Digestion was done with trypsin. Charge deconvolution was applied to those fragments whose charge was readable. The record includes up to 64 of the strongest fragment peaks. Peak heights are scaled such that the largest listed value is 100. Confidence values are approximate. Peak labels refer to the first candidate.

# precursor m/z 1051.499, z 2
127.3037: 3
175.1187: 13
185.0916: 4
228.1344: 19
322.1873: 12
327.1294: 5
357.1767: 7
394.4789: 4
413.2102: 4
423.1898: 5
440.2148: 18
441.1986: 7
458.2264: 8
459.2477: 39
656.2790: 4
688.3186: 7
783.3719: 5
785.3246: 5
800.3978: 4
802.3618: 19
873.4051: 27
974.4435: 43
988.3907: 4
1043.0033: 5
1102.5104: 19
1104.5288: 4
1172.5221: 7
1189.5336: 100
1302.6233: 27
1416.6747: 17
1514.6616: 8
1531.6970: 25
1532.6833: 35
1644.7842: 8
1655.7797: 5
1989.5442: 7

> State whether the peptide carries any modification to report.
No reportable modification.

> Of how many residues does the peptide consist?
It has 18 residues.

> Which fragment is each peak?
y1 175.1187; y2 322.1873; y3 459.2477; y5 688.3186; y6 802.3618; y7 873.4051; y8 974.4435; y9 1102.5104; y10 1189.5336; y11 1302.6233; y12 1416.6747; y13 1531.6970; y14 1644.7842; b2 228.1344; b3 357.1767; b4 458.2264; y6-NH3 785.3246; y10-NH3 1172.5221; y13-NH3 1514.6616; b4-H2O 440.2148; b4-NH3 441.1986; parent-NH3²⁺ 1043.0033

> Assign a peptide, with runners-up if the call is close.
LNETIDNLSQTANNDHFR
Match probability: 0.99
Other possibilities: none found